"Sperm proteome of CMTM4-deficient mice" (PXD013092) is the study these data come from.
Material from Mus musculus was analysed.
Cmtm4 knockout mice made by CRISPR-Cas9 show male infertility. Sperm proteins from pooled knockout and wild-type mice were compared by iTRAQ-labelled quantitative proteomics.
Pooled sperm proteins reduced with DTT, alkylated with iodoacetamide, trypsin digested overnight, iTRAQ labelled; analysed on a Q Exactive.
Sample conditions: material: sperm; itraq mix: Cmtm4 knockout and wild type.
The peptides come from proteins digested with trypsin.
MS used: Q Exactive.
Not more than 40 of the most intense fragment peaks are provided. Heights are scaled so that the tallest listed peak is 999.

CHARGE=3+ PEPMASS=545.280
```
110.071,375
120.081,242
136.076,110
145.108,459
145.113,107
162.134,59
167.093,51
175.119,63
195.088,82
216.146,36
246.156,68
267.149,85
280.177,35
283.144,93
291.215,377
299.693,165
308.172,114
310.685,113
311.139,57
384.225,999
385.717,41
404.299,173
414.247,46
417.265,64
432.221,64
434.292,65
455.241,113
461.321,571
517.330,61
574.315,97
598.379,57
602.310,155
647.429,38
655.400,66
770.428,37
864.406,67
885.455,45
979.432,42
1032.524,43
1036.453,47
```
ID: [+144.1021]-YFFFDDGHGLK[+144.1021]
Conf.: firm, 99%
Modifications: an iTRAQ 4-plex tag on the N-terminus and an iTRAQ 4-plex tag on K11 | Molecular formula: C74[13C]6H108N16[15N]2O19 | Monoisotopic mass: 1632.8180 Da | Matched intensity: 64% | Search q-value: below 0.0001 | Protein's organism: Mus musculus
Fragment matches:
```
110.071,375 <H immonium>
120.081,242 <F immonium>
136.076,110 <Y immonium>
145.108,459 <whole tag>
145.113,107 <?>
162.134,59 <?>
167.093,51 <int GH-CO>
175.119,63 <?>
195.088,82 <int GH>
216.146,36 <?>
246.156,68 <?>
267.149,85 <?>
280.177,35 <a1>
283.144,93 <?>
291.215,377 <y1>
299.693,165 <y4^2>
308.172,114 <b1>
310.685,113 <?>
311.139,57 <?>
384.225,999 <?>
385.717,41 <y6^2>
404.299,173 <y2>
414.247,46 <?>
417.265,64 <?>
432.221,64 <?>
434.292,65 <?>
455.241,113 <b2>
461.321,571 <y3>
517.330,61 <?>
574.315,97 <a3>
598.379,57 <y4>
602.310,155 <b3>
647.429,38 <?>
655.400,66 <y5>
770.428,37 <y6>
864.406,67 <b5>
885.455,45 <y7>
979.432,42 <b6>
1032.524,43 <y8>
1036.453,47 <b7>
```